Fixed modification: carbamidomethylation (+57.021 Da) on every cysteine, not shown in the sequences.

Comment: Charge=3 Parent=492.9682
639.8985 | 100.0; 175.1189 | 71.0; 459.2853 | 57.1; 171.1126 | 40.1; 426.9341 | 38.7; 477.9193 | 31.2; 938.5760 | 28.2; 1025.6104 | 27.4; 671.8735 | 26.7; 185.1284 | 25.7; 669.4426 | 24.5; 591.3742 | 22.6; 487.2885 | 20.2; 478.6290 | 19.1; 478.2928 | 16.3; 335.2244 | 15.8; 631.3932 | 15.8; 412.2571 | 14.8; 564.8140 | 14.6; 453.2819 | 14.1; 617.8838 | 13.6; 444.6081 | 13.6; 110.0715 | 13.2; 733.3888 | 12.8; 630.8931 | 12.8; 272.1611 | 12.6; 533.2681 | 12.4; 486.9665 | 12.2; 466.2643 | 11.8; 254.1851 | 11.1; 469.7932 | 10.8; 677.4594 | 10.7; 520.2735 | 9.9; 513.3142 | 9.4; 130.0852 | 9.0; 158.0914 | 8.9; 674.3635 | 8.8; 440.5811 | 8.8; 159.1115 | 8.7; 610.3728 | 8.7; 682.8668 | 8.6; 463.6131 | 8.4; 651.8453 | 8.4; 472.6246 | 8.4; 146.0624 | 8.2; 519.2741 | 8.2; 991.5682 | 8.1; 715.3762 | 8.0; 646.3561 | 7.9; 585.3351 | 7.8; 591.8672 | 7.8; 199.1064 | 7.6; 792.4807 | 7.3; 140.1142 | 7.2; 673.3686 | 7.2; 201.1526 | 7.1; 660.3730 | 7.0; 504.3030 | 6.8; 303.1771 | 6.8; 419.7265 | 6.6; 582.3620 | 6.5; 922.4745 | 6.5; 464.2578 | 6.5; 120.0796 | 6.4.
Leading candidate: TPPK[+28.0313]SPATPK[+28.0313]QLR (90%)
Mass error: +0.3 ppm
Intensity explained: 55%
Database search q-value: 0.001
Protein: Microtubule-associated protein 2 (Map2, P20357)
Neutral mass: 1475.883 Da
Ions assigned:
158.0914: y1-NH3
171.1126: a2
175.1189: y1
199.1064: b2
254.1851: internal PK[+28.0313]
335.2244: y5²⁺
412.2571: y7-H2O²⁺
426.9341: y11³⁺
459.2853: y12³⁺
469.7932: y8²⁺
486.9665: parent-H2O³⁺
487.2885: parent-NH3³⁺
504.3030: y9-H2O²⁺
513.3142: y9²⁺
582.3620: y10-H2O²⁺
591.3742: y10²⁺
630.8931: y11-H2O²⁺
631.3932: y11-H2O²⁺ M+1
639.8985: y11²⁺
669.4426: y5
938.5760: y8
1025.6104: y9

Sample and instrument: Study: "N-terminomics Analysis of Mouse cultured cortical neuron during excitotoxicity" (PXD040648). The sample derives from Mus musculus. Sample conditions: strain: C57BL/6; material: primary cortical neurons (embryonic, 7 days in vitro); medium: neurobasal medium with B27; extract: N-terminal peptide enrichment (TAILS); fraction: fraction 2. Peptides were produced with trypsin as the protease. MS2 spectra: HCD, acquired on LTQ Orbitrap.